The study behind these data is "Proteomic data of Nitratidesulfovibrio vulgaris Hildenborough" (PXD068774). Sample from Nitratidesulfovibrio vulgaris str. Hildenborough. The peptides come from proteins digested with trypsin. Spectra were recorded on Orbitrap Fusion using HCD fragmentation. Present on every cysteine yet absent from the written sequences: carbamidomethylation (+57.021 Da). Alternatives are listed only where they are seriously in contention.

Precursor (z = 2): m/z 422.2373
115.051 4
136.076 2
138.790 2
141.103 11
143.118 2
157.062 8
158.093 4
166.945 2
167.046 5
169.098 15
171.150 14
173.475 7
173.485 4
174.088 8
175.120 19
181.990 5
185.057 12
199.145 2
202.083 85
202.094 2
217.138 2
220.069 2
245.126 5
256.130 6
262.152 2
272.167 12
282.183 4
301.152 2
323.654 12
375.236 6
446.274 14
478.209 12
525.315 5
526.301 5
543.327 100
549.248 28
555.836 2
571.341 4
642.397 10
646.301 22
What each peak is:
  175.12 y1
  262.15 y2
  375.24 y3
  446.27 y4
  543.33 y5
  272.17 y5^2
  642.40 y6
  202.08 b2
  301.15 b3
  158.09 y1-17
  245.13 y2-17
  525.32 y5-18
  526.30 y5-17
  185.06 b2-17
  174.09 a2
  141.10 int. PA-28
  169.10 int. PA
  282.18 int. PAI
First choice: SNVPAISR (99%)
Chemical formula: C35H62N12O12
Calculated mass: 842.4610 Da
Mass error: -1.1 ppm
Explained intensity: 68%
From protein: Aconitate hydratase A (DVU_1064, Q72D65)
Measured neutral mass: 842.460 Da